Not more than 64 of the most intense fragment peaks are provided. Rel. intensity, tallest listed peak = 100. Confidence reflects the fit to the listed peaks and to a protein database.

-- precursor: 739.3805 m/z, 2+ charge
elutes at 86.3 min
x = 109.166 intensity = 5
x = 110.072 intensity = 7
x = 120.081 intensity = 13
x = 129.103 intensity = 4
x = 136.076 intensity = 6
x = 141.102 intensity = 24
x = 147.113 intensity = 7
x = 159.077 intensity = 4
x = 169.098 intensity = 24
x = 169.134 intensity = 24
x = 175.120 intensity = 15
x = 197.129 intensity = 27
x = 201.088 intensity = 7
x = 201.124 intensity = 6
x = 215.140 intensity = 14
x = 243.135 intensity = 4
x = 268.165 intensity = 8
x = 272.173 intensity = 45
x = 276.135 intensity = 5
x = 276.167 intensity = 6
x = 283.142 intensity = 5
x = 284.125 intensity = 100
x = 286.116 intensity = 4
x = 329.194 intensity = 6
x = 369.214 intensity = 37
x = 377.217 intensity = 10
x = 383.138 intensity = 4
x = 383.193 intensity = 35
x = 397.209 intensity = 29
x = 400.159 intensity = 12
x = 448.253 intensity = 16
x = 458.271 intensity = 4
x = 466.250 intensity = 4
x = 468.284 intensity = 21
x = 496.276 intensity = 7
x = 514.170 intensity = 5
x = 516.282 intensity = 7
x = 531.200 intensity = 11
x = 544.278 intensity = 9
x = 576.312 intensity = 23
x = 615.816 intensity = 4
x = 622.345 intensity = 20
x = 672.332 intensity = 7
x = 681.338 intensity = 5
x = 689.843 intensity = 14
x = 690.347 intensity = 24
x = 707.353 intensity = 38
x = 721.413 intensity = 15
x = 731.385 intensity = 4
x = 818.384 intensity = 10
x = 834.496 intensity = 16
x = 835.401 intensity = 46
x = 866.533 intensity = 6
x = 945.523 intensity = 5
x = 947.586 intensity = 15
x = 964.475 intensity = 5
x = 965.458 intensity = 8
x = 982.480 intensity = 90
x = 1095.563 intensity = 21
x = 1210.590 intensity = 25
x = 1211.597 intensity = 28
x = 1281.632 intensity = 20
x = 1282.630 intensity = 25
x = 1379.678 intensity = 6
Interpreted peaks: immonium F 120.081; internal PA-CO 141.102; internal PA 169.098; a2 169.134; y1 175.120; b2 197.129; b3 268.165; internal FQ 276.135; y2 276.167; internal PAD 284.125; y3 377.217; b4 383.193; internal PADI 397.209; y4 448.253; a5 468.284; b5 496.276; internal PADIF 544.278; y5 576.312; internal PADIFQ 672.332; y12-NH3(2+) 681.338; y12(2+) 689.843; y12(2+) M+1 690.347; y6 707.353; y7-NH3 818.384; y7 835.401; y8-H2O 964.475; y8-NH3 965.458; y8 982.480; y9 1095.563; y10 1210.590; y10 M+1 1211.597; y11 1281.632; y11 M+1 1282.630
Possible sequences:
1. VPADIFQMQATTR (prob. 0.99)
PTMs: none | Bond coverage: 12 of 12 | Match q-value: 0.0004 | Termini: one end was not made by the enzyme

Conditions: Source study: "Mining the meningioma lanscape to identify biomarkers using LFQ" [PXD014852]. In terms of species, the sample is from Homo sapiens. Cleaved with trypsin. Instrument and fragmentation method: Q Exactive, HCD.